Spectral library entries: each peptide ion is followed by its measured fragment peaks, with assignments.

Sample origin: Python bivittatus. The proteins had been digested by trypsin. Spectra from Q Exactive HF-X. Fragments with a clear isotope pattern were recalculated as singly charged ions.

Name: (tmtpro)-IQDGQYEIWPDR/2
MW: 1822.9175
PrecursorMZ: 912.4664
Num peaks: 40
110.072 10
136.076 6 Imm-Y
159.092 4 Imm-W
175.119 28 y1
213.087 6
230.170 12
233.180 5
305.214 12 intact tag
323.225 13
370.172 7 y3-NH3
387.198 10 y3
390.303 8 a1
418.298 18 b1
451.319 8
546.357 5 b2
548.373 4
573.278 7 y4
661.384 13 b3
686.362 12 y5
846.464 9 b5
1138.570 14 b7
1150.598 5
1163.548 47 y9
1251.654 11 b8
1259.663 5
1278.577 7 y10
1287.658 9
1389.608 4 y11-NH3
1400.740 4
1406.634 13 y11
1502.898 9
1519.717 3
1594.762 5
1646.761 4
1649.779 11
1662.787 48
1667.802 81
1669.840 8
1823.922 100 prec
1881.922 3
Confidence: confident

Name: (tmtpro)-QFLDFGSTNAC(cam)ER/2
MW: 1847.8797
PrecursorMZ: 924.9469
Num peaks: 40
120.081 2 Imm-F
175.119 17 y1
230.170 9
305.214 6 intact tag
405.278 6 a1
433.273 25 b1
447.165 4 y3-NH3
478.225 4
535.229 3 y4
552.347 4 a2
580.341 12 b2
632.246 3 y5-NH3
649.272 3 y5
693.425 8 b3
737.306 3
750.320 3 y6
808.452 23 b4
894.373 9 y8
915.941 3 prec-H2O++
955.521 5 b5
1012.542 5 b6
1024.416 3 y9-NH3
1041.441 60 y9
1099.574 2 b7
1156.468 12 y10
1269.552 9 y11
1314.665 2 b9
1385.703 3 b10
1416.621 17 y12
1544.682 3
1616.712 3
1619.723 5
1647.735 3
1670.728 7
1675.744 17
1688.750 34
1692.765 93
1721.762 8
1831.863 7
1848.885 100 prec
Confidence: confident

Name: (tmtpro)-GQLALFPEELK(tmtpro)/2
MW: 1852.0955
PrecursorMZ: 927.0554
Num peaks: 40
110.072 22
120.081 12 Imm-F
136.076 13
175.119 20
230.170 25
233.180 24
244.129 8
245.077 13
273.072 7
305.214 23 intact tag
323.225 16
331.220 9
362.236 12 b1
388.289 12
402.114 12
451.320 73 y1
490.295 28 b2
531.157 10
550.389 18
564.405 18 y2
575.384 9 a3
603.380 34 b3
674.416 60 b4
693.448 13 y3
697.232 17
715.242 7
758.408 10
784.398 14
786.280 8
787.501 72 b5
919.543 100 y5
934.569 27 b6
935.572 34
1066.612 33 y6
1179.698 14 y7
1210.577 8
1250.734 10 y8
1692.973 56
1697.988 13
1854.107 76
Confidence: confident

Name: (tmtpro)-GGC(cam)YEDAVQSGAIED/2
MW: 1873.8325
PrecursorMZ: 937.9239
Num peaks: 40
136.076 11 Imm-Y
198.087 9 QS-H2O internal
215.139 9 IE-CO internal
216.098 19 QS internal
228.134 6 VQ internal
230.170 8
243.134 19 IE internal
245.077 31 y2-H2O
255.109 8 QSG-H2O internal
263.087 9 y2
273.119 5 QSG internal
301.187 6
305.214 5 intact tag
323.225 11
326.146 6
327.130 8
329.182 6 SGAI internal
344.156 10 QSGA internal
376.172 6 y3
408.140 7 YED internal
433.273 5
451.320 10
578.767 6
579.289 24 b3
651.342 5
742.352 33 b4
871.394 33 b5
968.410 6 b6-H2O
986.421 83 b6
1057.458 100 b7
1128.532 6 a8
1156.527 50 b8
1284.586 9 b9
1353.604 5 b10-H2O
1371.616 5 b10
1410.625 5 b11-H2O
1717.960 6
1875.075 16
2650.433 5
2654.448 10
Confidence: confident

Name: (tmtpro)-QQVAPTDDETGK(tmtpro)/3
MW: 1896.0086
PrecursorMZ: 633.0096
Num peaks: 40
110.072 5
171.113 12 VA internal
199.108 11 PT internal
217.140 4
225.653 5
230.170 8
233.180 3
245.077 4 DE internal
296.124 7 PTD-H2O internal
305.214 11 intact tag
314.135 14 PTD internal
332.109 4 TDD internal
388.288 5
405.278 4 a1
429.162 32 PTDD internal
433.273 38 b1
450.300 8
451.320 21 y1
500.199 4
508.342 75 y2
530.210 6
533.337 10 a2
540.194 3
558.205 11 PTDDE internal
561.332 100 b2
609.389 51 y3
660.400 78 b3
703.444 7 a4
720.422 7 y4-H2O
731.438 87 b4
738.432 10 y4
835.448 4 y5-H2O
853.459 8 y5
950.476 3 y6-H2O
968.486 3 y6
969.488 5
1051.523 4 y7-H2O
1069.533 6 y7
1148.575 10 y8-H2O
1166.586 17 y8
Confidence: confident